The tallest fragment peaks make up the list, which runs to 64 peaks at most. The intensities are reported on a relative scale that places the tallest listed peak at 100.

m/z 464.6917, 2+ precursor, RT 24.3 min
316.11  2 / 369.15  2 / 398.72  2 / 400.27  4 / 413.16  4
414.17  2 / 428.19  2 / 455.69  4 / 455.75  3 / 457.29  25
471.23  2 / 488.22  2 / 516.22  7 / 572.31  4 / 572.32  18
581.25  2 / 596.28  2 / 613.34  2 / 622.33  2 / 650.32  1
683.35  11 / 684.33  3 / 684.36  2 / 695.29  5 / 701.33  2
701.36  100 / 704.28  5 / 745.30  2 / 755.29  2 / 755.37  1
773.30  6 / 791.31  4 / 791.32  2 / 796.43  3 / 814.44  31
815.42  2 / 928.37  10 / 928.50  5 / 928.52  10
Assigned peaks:
y2 +C[Carbamidomethyl]H: 316.11
y3 +P: 413.16
y6 +SGF: 704.28
y7 +S: 791.31
b4: 369.15
b5 +F: 516.22
b7 +PC[Carbamidomethyl]: 773.30
b7-H2O: 755.29
a5: 488.22
precursor-H2O^2+: 455.69
precursor: 928.37
Assignment: HSSGFPC[Carbamidomethyl]H
Confidence in the match: fairly high
Other candidates: none close
Modified residues: carbamidomethylation on C7 | Formula: C39H53N13O12S | Mass error: +3.3 ppm | Share of listed intensity explained: 16% | Cleavages seen: 6 of 7 | Order not fixed by the main ion series: S3-G4

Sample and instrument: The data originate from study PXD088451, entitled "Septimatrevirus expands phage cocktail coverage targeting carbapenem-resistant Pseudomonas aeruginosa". Peptides were produced with trypsin as the protease. MS/MS acquired on timsTOF HT.